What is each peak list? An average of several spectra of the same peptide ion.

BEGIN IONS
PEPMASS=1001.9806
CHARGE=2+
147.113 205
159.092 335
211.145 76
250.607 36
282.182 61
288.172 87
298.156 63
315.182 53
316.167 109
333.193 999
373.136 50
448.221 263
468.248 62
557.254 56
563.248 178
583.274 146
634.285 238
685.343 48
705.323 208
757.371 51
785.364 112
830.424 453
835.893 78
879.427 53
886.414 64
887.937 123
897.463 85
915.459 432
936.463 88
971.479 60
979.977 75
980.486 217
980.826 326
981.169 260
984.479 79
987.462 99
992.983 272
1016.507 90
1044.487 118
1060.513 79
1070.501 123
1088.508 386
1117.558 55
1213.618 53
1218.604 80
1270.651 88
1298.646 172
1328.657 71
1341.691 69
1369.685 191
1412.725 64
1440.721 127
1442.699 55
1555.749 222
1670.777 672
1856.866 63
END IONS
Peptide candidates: {"MPDGREVTTTPLAADDWK": 0.99}
PTMs: none; Calculated monoisotopic mass: 2001.9466 Da; Share of listed intensity explained: 82%; Source protein: Adenylosuccinate synthetase (purA, P0A7D4); Position in protein: 350-367; Organism: Escherichia coli; Residues whose order the peaks leave open: G4-R5, E6-V7, P11-L12
Fragment annotation:
147.113 y1
159.092 immonium W
211.145 int(PL)
282.182 int(PLA)
315.182 y2-H2O
316.167 y2-NH3
333.193 y2
373.136 int(AADD)
448.221 y3
468.248 int(PLAAD)
557.254 b5
563.248 y4
583.274 int(PLAADD)
634.285 y5
685.343 b13^2
705.323 y6
757.371 a7
785.364 b7
830.424 y15^2
835.893 b16^2
879.427 y16-NH3^2
886.414 b8
887.937 y16^2
915.459 y8
936.463 y17^2
987.462 b9
992.983 p-H2O^2
1016.507 y9
1060.513 a10
1070.501 b10-H2O
1088.508 b10
1117.558 y10
1218.604 y11
1270.651 a12
1298.646 b12
1341.691 a13
1369.685 b13
1412.725 a14
1440.721 b14
1555.749 b15
1670.777 b16
1856.866 b17

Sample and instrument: The sample material stems from Escherichia coli. Spectra were acquired by HCD fragmentation.